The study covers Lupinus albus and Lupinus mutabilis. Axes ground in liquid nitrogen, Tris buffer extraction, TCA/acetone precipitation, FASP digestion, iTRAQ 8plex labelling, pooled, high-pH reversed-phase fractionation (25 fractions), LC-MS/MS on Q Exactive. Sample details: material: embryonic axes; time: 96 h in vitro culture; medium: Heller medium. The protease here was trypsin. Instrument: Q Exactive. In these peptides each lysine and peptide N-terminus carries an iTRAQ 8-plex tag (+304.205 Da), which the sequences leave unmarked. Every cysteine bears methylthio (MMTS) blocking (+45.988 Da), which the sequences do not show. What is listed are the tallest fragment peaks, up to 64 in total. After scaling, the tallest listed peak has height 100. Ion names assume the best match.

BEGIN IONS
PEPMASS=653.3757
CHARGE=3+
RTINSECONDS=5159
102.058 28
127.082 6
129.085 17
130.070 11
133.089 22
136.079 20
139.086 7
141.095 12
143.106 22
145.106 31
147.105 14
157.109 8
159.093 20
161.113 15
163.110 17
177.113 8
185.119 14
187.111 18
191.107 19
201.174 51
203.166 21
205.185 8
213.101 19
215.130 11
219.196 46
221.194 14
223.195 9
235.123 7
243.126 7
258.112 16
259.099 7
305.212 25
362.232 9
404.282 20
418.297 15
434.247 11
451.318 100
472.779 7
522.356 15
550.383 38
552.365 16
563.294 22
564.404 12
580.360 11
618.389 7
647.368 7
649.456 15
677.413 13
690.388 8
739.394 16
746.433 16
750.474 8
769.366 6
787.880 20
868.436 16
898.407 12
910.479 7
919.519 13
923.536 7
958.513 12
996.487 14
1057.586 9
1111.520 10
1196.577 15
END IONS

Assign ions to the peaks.
305.212  intact tag
362.232  b(1)
451.318  y(1)
550.383  y(2)
647.368  precursor-18^3+
649.456  y(3)
739.394  b(4)
868.436  b(5)
996.487  b(6)
1196.577  b(8)

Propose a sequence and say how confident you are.
GFTEEQEALVVK
Confidence in the match: almost certain, 99%

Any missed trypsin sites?
None present.